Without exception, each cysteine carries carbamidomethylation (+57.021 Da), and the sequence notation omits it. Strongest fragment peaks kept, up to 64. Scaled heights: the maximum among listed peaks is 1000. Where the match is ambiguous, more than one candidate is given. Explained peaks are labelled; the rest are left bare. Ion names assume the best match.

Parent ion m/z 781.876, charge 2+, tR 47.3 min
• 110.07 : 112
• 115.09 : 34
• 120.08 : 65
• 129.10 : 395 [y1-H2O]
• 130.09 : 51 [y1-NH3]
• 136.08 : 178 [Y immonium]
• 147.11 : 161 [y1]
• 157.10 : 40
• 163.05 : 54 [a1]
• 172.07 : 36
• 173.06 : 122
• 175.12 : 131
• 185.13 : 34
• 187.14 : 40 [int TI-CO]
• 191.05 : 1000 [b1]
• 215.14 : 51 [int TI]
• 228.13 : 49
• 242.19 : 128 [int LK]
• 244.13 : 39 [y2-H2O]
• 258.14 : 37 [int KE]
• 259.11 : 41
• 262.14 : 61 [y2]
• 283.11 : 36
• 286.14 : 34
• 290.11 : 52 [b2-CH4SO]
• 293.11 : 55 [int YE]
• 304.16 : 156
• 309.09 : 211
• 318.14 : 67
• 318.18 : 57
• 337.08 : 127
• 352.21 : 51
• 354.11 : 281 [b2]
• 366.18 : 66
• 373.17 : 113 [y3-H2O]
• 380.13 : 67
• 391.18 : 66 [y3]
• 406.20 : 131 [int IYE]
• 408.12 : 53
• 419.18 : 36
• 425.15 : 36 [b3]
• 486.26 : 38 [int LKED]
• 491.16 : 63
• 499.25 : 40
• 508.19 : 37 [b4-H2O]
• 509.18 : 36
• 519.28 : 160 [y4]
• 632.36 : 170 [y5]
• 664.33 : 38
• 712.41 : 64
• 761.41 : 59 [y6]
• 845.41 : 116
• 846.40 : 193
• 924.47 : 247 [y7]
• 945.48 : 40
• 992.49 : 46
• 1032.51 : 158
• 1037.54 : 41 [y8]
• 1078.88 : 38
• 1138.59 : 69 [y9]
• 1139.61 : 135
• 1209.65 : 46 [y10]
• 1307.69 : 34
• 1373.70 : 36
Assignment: [+43.0058]-M[+15.9949]YATIYELKEDK - secure
PTMs: carbamylation on the N-terminus and oxidation on M1
Monoisotopic mass: 1561.7334 Da
Cleavages seen: 11 of 11
From protein: Neutrophil gelatinase-associated lipocalin (LCN2, P80188)
Protein positions: 71-82
Measured neutral mass: 1561.737 Da

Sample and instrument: The sample was obtained from Homo sapiens. Protein digestion was performed with trypsin. The method of fragmentation was HCD.